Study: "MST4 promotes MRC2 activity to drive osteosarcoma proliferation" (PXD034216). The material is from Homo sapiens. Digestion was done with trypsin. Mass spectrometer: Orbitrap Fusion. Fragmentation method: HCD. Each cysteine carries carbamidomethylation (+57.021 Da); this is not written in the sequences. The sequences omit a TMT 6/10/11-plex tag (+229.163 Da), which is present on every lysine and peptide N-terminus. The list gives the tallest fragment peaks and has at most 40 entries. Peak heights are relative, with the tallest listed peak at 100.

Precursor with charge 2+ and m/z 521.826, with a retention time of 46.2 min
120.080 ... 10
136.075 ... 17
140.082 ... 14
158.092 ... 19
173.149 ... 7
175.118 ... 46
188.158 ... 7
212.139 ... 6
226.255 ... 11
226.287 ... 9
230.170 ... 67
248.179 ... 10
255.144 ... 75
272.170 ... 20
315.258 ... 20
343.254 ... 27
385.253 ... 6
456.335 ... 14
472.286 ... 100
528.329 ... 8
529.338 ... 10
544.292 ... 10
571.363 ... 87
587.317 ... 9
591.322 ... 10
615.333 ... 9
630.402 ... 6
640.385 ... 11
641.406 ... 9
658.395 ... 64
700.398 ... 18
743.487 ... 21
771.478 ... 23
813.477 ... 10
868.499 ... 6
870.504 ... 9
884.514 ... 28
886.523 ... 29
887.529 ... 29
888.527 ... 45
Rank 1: LLDSLPR
Estimated probability: 99%
PTMs: only the fixed ones
Chemical formula: C44[13C]4H84N11[15N]O13
Matched intensity: 68%
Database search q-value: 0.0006
Observed mass: 1041.637 Da
Order taken from the database: none
Fragment annotation: 158.092 y1-NH3 | 175.118 y1 | 230.170 cleaved tag | 255.144 y2-NH3 | 272.170 y2 | 315.258 a1 | 343.254 b1 | 385.253 y3 | 456.335 b2 | 472.286 y4 | 571.363 b3 | 587.317 y5 | 630.402 a4 | 640.385 b4-H2O | 658.395 b4 | 700.398 y6 | 743.487 a5 | 771.478 b5